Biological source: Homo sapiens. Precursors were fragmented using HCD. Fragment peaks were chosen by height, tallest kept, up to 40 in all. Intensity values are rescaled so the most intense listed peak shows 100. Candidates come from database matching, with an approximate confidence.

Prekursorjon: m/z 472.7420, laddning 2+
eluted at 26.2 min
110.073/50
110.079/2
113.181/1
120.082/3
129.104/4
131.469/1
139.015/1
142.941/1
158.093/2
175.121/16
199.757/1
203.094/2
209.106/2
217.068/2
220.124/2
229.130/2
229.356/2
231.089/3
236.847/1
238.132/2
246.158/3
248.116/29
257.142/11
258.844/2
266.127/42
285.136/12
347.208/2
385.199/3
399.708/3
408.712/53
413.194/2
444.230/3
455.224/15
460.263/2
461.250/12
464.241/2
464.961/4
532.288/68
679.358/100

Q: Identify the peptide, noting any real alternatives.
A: GAHFANTAR
Assignment confidence: firm

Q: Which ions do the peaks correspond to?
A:
y6 679.358
y5 532.288
y7(2+) 408.712
Imm-H 110.073
b3 266.127
b3-H2O 248.116
y1 175.121
y4 461.250
internal HF 285.136
internal HF-CO 257.142
y8(2+) 444.230
a4 385.199
y7-H2O(2+) 399.708
y2 246.158
Imm-F 120.082
y1-NH3 158.093
b4 413.194
internal AH 209.106
a3 238.132
y3 347.208
y2-NH3 229.130